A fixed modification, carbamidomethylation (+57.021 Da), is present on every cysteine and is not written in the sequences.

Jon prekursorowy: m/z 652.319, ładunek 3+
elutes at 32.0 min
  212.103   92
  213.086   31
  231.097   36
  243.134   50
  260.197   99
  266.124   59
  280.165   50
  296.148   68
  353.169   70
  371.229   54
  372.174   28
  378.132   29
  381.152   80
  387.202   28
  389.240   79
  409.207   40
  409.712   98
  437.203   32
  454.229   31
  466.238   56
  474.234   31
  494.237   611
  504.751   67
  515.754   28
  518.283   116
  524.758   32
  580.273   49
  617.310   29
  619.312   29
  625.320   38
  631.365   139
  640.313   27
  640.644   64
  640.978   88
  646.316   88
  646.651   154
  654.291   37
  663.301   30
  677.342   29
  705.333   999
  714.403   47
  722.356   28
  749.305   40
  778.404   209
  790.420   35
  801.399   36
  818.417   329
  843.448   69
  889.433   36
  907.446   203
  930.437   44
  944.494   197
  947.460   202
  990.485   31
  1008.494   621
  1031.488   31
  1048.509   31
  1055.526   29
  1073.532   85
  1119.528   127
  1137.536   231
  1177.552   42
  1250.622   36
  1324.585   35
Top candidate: HQDLPNLETEM(+15.99)LEEIK
How sure: 99%
Lower-ranked matches: none
Molecular formula: C83H135N21O31S | Theoretical neutral mass: 1953.9354 Da | Taxon: Ferrimicrobium acidiphilum | Order not fixed by the main ion series: H1-Q2, I15-K16
Assigned peaks: internal PN (212.103); internal ET-18 (213.086); internal ET (231.097); internal LE (243.134); y2 (260.197); b2 (266.124); b5(2+) (296.148); b6(2+) (353.169); y3-18 (371.229); internal LEE (372.174); internal TEM(+15.99) (378.132); b3 (381.152); y3 (389.240); b7(2+) (409.712); y7(2+) (454.229); a4 (466.238); b8(2+) (474.234); b4 (494.237); y8(2+) (504.751); b9-18(2+) (515.754); y4 (518.283); b9(2+) (524.758); b10-18(2+) (580.273); y5 (631.365); parent-18(3+) (646.316); parent-17(3+) (646.651); a6 (677.342); b6 (705.333); y6-64 (714.403); y12-18(2+) (722.356); y6 (778.404); a7 (790.420); b7 (818.417); y7-64 (843.448); y7-18 (889.433); y7 (907.446); b8-17 (930.437); y8-64 (944.494); b8 (947.460); y8-18 (990.485); y8 (1008.494); b9-17 (1031.488); b9 (1048.509); y9-64 (1073.532); y9-18 (1119.528); y9 (1137.536); b10 (1177.552); y10 (1250.622); b11 (1324.585)

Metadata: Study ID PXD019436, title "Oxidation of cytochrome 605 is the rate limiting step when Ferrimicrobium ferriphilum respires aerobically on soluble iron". Sampled organism(s): Ferrimicrobium acidiphilum DSM 19497. Conditions of this sample: strain: DSM 19497; material: cells. Protease: trypsin. Note that the data were acquired on Orbitrap Fusion with HCD fragmentation.